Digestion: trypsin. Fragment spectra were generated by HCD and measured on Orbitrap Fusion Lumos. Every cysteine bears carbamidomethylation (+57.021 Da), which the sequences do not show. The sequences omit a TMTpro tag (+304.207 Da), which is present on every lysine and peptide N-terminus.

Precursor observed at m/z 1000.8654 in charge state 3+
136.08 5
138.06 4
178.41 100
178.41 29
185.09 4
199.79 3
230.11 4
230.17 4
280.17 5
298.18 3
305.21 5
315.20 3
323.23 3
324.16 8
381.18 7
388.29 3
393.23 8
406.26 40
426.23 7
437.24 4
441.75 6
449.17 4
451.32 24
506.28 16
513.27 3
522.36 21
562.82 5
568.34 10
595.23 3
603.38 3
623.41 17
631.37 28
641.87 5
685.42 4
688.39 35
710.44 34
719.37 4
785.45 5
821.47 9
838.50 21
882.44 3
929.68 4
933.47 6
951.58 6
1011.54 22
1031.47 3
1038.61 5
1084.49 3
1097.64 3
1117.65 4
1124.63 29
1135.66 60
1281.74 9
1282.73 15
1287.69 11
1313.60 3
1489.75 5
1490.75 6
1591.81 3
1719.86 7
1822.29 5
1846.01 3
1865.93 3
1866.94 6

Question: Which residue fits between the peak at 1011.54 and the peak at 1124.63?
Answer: The gap equals 113.09 and corresponds to leucine or isoleucine (L/I), which has a residue mass of 113.08.

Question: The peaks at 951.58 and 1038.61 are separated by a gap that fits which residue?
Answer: Subtraction gives 87.03, which matches the residue mass of serine (S) (87.03).

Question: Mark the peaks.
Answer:
451.32 → y1 +K
522.36 → y2 +A
623.41 → y3 +T
710.44 → y4 +S
838.50 → y5 +Q
951.58 → y6 +L
1038.61 → y7 +S
1135.66 → y8 +P
568.34 → y8(2+)
1282.73 → y9 +F
641.87 → y9(2+)
406.26 → b1 +T
631.37 → b3 +PQ
688.39 → b4 +G
785.45 → b5 +P
1011.54 → b7 +PE
1124.63 → b8 +I
1287.69 → b9 +Y
1489.75 → b11 +SD
1865.93 → b14 +TQF
821.47 → y5-NH3
1117.65 → y8-H2O
603.38 → a3
185.09 → internal PS
230.11 → internal TQ
280.17 → internal PSL-H2O
298.18 → internal PSL
324.16 → internal PPE
381.18 → internal GPPE
426.23 → internal PSLQ
437.24 → internal PPEI
513.27 → internal PSLQS
136.08 → Y immonium
305.21 → cleaved tag
1490.75 → b11 M+1
1866.94 → b14 M+1

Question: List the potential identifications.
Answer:
1) TPQGPPEIYSDTQFPSLQSTAK, near certain

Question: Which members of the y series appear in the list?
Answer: y1, y2, y3, y4, y5, y6, y7, y8 and y9.

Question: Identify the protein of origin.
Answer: Protein CDV3 homolog (CDV3, Q9UKY7), residues 182 to 203.